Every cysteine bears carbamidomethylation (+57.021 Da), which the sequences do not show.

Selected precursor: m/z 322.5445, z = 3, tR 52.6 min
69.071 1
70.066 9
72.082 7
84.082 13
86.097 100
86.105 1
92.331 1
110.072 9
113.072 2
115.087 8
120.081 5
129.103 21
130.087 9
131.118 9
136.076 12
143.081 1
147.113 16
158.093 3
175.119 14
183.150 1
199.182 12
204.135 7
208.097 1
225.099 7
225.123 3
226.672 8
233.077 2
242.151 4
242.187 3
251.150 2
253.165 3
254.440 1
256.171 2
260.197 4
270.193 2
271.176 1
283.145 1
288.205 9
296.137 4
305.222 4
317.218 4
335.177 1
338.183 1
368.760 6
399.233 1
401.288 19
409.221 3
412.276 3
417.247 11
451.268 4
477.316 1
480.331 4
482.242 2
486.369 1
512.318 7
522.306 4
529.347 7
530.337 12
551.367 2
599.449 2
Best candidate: AASHILILK
Reliability: 0.99
Chemical formula: C45H80N12O11 | Theoretical neutral mass: 964.6070 Da | Share of listed intensity explained: 50% | Cleavages seen: 6 of 8 | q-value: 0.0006 | Protein: ATP-binding cassette sub-family C member 4 (Abcc4, E9Q236) | Position in protein: 599-607 | Organism: Mus musculus | Residues whose order the peaks leave open: none
Fragment matches:
84.082: imm K-NH3
86.097: imm L/I
110.072: imm H
115.087: a2
129.103: y1-H2O
130.087: y1-NH3
143.081: b2
147.113: y1
242.187: y2-H2O
260.197: y2
296.137: ASH internal
338.183: SHI internal
368.760: y6(2+)
409.221: ASHI internal
412.276: y7(2+)
451.268: SHIL internal
486.369: y4
599.449: y5

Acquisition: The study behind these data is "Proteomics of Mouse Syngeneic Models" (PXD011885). Organism of origin: Mus musculus. Recorded for this sample: strain: F9; tumor type: teratocarcinoma; extract: membrane-enriched fraction. Peptides were produced with trypsin as the protease. The mass spectrometer used was Q Exactive, with HCD as the fragmentation method.